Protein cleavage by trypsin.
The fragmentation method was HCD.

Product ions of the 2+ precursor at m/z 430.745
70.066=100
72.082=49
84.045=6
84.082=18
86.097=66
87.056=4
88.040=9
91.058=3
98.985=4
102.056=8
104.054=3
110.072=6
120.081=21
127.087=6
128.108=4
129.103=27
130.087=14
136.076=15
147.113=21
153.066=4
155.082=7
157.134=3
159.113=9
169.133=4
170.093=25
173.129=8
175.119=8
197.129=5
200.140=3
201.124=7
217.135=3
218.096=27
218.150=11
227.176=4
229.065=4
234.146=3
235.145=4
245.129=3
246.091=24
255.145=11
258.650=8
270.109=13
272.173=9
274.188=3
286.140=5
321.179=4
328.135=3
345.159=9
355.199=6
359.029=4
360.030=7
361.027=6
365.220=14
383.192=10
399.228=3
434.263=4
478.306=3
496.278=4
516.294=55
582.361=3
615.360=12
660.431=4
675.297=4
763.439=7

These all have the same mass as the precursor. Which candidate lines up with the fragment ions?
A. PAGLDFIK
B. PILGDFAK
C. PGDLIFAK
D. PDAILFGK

Chosen: C (PGDLIFAK).

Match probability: 0.99
Identified fragments: 70.07 -> Imm-P, 84.08 -> Imm-K-NH3, 86.10 -> Imm-L/I, 88.04 -> Imm-D, 120.08 -> Imm-F, 127.09 -> a2, 129.10 -> y1-H2O, 130.09 -> y1-NH3, 147.11 -> y1, 155.08 -> b2, 200.14 -> y2-H2O, 201.12 -> y2-NH3, 218.15 -> y2, 227.18 -> int. LI, 270.11 -> b3, 286.14 -> int. GDL, 355.20 -> a4, 365.22 -> y3, 383.19 -> b4, 399.23 -> int. GDLI, 478.31 -> y4, 496.28 -> b5, 763.44 -> y7